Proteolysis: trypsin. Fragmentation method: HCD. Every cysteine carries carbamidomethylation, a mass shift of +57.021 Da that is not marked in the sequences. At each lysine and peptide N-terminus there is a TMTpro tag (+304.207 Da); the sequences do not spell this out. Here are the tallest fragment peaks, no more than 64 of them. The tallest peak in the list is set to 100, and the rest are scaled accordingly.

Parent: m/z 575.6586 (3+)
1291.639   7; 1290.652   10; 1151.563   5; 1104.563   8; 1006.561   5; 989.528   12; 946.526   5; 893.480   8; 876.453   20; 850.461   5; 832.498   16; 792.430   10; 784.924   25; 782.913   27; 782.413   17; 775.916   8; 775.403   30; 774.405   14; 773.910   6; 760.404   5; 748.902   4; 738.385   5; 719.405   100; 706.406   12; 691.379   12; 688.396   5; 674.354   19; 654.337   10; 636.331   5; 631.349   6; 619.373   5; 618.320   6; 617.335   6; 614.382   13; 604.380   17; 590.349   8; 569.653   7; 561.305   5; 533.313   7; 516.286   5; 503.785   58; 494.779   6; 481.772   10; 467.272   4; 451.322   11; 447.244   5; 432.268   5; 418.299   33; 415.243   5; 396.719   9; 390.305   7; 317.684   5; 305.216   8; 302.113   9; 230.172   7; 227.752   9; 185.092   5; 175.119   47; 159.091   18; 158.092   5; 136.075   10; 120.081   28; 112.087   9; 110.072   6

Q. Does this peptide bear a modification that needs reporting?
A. Modifications to report: none.

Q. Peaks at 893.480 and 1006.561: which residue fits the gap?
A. Between the peaks lies a gap of 113.081, matching leucine or isoleucine (L/I), for which the residue mass is 113.084.

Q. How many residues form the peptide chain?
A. A total of 12 residues.

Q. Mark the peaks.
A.
112.09 R-NH3 immonium
158.09 y1-NH3
159.09 W immonium
175.12 y1
302.11 int. WD
305.22 whole tag
317.68 y5^2+
390.31 a1
396.72 y7^2+
415.24 y3-NH3
418.30 b1
432.27 y3
447.24 y8^2+
494.78 y9-H2O^2+
503.79 y9^2+
516.29 y4-NH3
533.31 y4
561.31 y10^2+
569.65 precursor-H2O^3+
604.38 b2
617.34 y5-NH3
654.34 y11^2+
674.35 y6-NH3
691.38 y6
719.41 b3
775.40 y7-NH3
775.92 b11^2+
792.43 y7
832.50 b4
876.45 y8-NH3
893.48 y8
989.53 y9-NH3
1006.56 y9
1104.56 y10-NH3
1290.65 y11-NH3

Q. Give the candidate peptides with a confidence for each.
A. LWDLTTGTTTRR
Conf.: 0.99

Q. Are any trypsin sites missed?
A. Yes; the enzyme missed 1, after R11.

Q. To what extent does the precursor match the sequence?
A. We calculate m/z 575.6587, so the error is -0.1 ppm.